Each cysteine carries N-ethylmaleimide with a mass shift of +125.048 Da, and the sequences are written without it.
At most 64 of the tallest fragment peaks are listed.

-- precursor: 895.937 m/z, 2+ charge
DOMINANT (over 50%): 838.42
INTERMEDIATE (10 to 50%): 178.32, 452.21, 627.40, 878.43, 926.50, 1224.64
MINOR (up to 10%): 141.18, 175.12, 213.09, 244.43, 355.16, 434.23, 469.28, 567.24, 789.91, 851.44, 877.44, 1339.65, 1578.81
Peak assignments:
213.09,b2
452.21,b5
567.24,b6
627.40,y5
789.91,y15^2
838.42,y16^2
926.50,y8
1224.64,y11
1339.65,y12
1578.81,y15
Putative IDs:
#1 DPPAADPSNPSDQPVRK: probable
Chemical formula: C75H119N23O28
Theoretical neutral mass: 1789.8595 Da
Bond coverage: 6 of 16
Precursor neutral mass: 1789.859 Da
Order taken from the database: P3-A5, P7-N9, P10-D12, Q13-K17

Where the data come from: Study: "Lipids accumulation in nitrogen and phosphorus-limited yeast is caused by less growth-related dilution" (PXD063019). The study covers Yarrowia lipolytica and Rhodotorula toruloides. Recorded for this sample: strain: IFO0880; material: cells; method: label-free data-dependent acquisition, Orbitrap Fusion Lumos. Proteins were proteolysed with trypsin. Fragmentation = HCD.